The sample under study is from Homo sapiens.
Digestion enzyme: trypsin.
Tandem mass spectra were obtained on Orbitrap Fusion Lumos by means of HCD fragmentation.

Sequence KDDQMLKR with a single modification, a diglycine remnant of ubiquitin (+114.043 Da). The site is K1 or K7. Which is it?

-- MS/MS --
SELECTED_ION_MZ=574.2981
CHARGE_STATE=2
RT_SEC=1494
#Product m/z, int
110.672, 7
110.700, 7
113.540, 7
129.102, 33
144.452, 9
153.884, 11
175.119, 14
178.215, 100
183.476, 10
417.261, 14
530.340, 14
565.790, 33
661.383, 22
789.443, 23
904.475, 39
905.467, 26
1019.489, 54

It sits on K7: KDDQMLK(gg)R. ion(s): y5 at 789.443, y6 at 904.475 and y7 at 1019.489 | fits: K7 | does not fit: K1.

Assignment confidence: 0.99
Identified fragments: y1 = 175.119, y2 = 417.261, y3 = 530.340, y4 = 661.383, y5 = 789.443, y6 = 904.475, y7 = 1019.489, p-NH3++ = 565.790